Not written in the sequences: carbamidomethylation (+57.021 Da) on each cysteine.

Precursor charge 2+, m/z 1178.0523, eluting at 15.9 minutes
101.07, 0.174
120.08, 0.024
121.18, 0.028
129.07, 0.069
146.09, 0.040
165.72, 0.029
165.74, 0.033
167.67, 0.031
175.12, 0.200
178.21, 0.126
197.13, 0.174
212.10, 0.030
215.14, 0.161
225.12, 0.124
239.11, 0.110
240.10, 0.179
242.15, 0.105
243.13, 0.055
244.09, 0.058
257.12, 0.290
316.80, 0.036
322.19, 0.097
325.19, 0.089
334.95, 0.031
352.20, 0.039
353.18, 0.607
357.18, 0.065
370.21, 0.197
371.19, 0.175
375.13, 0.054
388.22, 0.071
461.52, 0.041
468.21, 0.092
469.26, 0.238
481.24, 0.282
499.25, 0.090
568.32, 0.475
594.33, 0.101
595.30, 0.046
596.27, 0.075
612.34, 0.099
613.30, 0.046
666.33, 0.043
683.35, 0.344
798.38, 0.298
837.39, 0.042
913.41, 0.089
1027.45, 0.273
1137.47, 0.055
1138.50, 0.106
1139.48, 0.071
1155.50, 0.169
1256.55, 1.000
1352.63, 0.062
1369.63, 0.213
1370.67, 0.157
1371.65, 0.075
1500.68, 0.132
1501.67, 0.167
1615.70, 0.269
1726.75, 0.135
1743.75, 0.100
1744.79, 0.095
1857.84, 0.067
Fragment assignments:
| m/z | ion |
|---|---|
| 175.12 | y1 |
| 322.19 | y2 |
| 469.26 | y3 |
| 568.32 | y4 |
| 683.35 | y5 |
| 798.38 | y6 |
| 913.41 | y7 |
| 1027.45 | y8 |
| 1155.50 | y9 |
| 1256.55 | y10 |
| 1369.63 | y11 |
| 1500.68 | y12 |
| 1615.70 | y13 |
| 1743.75 | y14 |
| 243.13 | b2 |
| 371.19 | b3 |
| 499.25 | b4 |
| 612.34 | b5 |
| 666.33 | y5-NH3 |
| 1137.47 | y9-H2O |
| 1352.63 | y11-NH3 |
| 1726.75 | y14-NH3 |
| 225.12 | b2-H2O |
| 353.18 | b3-H2O |
| 481.24 | b4-H2O |
| 594.33 | b5-H2O |
| 595.30 | b5-NH3 |
| 837.39 | b7-H2O |
| 215.14 | a2 |
| 242.15 | internal IQ |
| 244.09 | internal QD |
| 257.12 | internal QQ |
| 357.18 | internal LQD |
| 370.21 | internal IQQ |
| 375.13 | internal QDM |
| 101.07 | Q immonium |
| 120.08 | F immonium |
| 1501.67 | y12 M+1 |
Candidates, best first:
1. EIQQLQDMITQNDDDVFFR | 99%
Mods: none; Calculated mass: 2354.0849 Da; Error: +2.2 ppm; Bonds covered: 17 of 18; Measured neutral mass: 2354.090 Da; Stretches of unproven order: E1-I2

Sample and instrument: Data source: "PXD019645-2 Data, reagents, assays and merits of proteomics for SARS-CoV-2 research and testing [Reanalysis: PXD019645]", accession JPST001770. Digestion: trypsin. The instrument in this experiment was Orbitrap Fusion Lumos.